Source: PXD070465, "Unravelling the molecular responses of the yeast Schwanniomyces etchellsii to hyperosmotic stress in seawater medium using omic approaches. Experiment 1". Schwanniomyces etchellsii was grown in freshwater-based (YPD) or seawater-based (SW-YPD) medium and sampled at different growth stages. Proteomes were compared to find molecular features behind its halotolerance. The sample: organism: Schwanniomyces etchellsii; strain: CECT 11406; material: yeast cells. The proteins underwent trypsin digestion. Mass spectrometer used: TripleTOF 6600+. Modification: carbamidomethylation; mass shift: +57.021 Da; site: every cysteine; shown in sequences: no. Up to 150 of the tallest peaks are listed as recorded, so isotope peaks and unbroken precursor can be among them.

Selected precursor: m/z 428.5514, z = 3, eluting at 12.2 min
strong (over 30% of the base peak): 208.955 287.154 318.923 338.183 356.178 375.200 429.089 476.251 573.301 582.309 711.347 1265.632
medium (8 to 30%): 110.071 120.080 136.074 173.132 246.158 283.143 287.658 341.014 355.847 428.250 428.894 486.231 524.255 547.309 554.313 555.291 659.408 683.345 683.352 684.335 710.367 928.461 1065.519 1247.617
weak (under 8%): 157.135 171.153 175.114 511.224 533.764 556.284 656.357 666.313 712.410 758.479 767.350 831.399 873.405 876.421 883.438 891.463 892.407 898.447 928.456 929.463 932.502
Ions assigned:
m/z 110.071: immonium H
m/z 120.080: immonium F
m/z 246.158: y2
m/z 287.154: y5²⁺
m/z 287.658: y5²⁺ iso1
m/z 338.183: b3
m/z 356.178: b6²⁺
m/z 375.200: y3
m/z 476.251: y4
m/z 554.313: a5
m/z 555.291: y5-H2O
m/z 573.301: y5
m/z 582.309: b5
m/z 683.352: a6
m/z 684.335: y6-H2O
m/z 711.347: b6
m/z 831.399: y7-H2O
m/z 928.456: y8-H2O
m/z 929.463: y8-H2O iso1
m/z 1065.519: y9-H2O
Match: SLHPFEPTEAR
Assignment confidence: firm, 99%
Modifications: none
Backbone bonds with an ion: 6 of 10
Measured neutral mass: 1282.632 Da